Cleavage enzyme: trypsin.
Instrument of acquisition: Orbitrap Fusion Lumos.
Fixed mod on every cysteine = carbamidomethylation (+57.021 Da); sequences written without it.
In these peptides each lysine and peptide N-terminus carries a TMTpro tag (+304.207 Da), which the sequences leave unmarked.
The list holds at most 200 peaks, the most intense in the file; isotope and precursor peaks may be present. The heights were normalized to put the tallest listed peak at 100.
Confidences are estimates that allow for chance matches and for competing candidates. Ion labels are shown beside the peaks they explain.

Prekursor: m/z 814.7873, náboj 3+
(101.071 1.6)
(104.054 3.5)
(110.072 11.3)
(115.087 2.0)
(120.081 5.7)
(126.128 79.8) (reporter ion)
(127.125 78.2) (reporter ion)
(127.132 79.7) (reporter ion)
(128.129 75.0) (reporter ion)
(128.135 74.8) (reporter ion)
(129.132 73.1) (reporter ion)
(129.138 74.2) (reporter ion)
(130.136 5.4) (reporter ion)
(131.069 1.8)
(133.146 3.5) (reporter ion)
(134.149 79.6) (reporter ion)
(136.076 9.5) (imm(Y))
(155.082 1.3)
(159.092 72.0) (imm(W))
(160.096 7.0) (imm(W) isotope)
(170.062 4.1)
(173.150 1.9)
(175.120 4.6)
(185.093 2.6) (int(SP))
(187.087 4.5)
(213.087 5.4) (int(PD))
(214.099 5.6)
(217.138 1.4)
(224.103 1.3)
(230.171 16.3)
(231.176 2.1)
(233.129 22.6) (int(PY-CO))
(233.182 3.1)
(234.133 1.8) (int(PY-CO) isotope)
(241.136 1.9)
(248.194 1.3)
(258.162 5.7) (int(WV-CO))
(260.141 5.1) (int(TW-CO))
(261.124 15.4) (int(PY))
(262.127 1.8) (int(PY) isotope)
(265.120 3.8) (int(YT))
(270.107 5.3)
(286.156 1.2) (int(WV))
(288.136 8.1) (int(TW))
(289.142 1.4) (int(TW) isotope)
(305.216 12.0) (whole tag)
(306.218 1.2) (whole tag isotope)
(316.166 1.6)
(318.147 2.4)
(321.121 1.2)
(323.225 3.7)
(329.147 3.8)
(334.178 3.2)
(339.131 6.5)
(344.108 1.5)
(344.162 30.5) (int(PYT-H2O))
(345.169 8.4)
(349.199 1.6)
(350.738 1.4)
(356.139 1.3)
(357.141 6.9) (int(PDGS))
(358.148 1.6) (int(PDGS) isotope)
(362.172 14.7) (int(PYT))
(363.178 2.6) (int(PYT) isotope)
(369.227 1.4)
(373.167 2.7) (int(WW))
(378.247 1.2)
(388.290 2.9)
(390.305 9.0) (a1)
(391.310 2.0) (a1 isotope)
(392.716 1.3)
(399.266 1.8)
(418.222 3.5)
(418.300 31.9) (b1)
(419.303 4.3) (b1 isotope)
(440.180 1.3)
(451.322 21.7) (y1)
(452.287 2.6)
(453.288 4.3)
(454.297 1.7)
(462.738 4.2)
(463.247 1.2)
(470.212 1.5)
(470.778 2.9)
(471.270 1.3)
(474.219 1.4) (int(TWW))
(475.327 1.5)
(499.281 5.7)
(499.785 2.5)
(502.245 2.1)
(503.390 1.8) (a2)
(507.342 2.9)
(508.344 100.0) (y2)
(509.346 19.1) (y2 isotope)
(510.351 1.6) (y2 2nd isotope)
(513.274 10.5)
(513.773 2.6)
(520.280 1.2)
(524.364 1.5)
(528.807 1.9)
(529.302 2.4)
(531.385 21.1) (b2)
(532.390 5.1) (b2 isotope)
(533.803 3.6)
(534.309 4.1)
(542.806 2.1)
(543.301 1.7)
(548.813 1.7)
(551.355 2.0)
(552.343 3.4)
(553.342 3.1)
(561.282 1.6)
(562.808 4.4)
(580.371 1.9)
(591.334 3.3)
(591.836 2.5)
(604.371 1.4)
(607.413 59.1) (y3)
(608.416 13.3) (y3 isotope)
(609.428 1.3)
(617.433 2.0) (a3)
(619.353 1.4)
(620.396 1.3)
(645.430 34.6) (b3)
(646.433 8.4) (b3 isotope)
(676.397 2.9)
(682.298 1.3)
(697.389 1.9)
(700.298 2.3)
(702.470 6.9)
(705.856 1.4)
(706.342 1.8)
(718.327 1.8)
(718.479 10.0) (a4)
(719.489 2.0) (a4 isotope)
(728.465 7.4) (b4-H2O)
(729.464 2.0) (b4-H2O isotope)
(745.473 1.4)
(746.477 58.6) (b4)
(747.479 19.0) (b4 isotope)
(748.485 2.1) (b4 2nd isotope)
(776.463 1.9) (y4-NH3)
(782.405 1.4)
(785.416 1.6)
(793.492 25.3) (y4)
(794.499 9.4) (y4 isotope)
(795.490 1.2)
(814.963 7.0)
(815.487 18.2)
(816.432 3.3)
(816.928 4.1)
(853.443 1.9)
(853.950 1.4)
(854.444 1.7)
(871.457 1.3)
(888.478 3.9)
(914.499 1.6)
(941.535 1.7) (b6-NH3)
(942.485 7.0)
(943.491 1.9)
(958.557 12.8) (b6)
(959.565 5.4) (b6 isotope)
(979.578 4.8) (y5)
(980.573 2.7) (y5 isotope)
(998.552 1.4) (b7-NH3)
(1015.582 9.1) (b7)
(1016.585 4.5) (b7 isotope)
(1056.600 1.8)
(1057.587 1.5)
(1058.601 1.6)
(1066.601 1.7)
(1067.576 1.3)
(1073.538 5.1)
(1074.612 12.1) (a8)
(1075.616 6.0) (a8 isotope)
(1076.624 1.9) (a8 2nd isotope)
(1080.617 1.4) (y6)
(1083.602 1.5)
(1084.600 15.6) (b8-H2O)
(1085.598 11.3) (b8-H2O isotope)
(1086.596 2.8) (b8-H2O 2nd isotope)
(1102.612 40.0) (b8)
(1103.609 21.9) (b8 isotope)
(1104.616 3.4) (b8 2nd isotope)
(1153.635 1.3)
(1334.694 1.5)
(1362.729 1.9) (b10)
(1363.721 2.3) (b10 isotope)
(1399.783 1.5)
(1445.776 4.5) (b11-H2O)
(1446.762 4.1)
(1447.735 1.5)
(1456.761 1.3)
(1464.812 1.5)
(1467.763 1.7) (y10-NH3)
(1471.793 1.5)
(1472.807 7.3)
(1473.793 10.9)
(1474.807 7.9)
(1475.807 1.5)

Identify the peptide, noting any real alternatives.
1. LLNTPDGSPYTWWVGK, probability 0.99

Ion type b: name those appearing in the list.
b1, b2, b3, b4, b6, b7, b8 and b10.